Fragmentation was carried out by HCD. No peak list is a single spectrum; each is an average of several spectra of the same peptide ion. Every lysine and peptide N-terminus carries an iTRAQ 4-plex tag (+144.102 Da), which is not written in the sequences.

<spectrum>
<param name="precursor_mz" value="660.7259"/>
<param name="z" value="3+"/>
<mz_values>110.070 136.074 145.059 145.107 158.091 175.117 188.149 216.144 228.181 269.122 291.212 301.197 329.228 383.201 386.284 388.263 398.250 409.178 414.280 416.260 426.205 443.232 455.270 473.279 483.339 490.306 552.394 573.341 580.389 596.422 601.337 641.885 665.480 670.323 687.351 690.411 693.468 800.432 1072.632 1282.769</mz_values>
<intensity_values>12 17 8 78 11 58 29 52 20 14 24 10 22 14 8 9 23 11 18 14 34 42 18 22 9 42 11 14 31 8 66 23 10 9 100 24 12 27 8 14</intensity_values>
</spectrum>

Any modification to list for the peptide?
No.

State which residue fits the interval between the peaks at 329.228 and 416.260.
The interval measures 87.032 and matches serine (S), residue mass 87.032.

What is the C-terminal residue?
Arginine, symbol R.

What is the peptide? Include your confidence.
ALSGQPPLKLPFPGNR (99%)

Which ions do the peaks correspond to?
{"175.117": "y_1", "443.232": "y_4", "687.351": "y_6", "800.432": "y_7", "1072.632": "y_8", "1282.769": "y_10", "641.885": "y_10++", "690.411": "y_11++", "216.144": "b_1", "329.228": "b_2", "416.260": "b_3", "473.279": "b_4", "601.337": "b_5", "158.091": "y_1-NH3", "426.205": "y_4-NH3", "670.323": "y_6-NH3", "398.250": "b_3-H2O", "455.270": "b_4-H2O", "188.149": "a_1", "388.263": "a_3", "573.341": "a_5", "145.059": "int SG", "269.122": "int PGN", "386.284": "int LK", "483.339": "int PLK", "580.389": "int PPLK", "596.422": "int PLKL", "693.468": "int PPLKL", "145.107": "tag ion"}

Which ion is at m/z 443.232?
Peak m/z 443.232 -> y_4: the last 4 residues (PGNR), charge 1+.

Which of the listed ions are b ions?
b1, b2, b3, b4 and b5.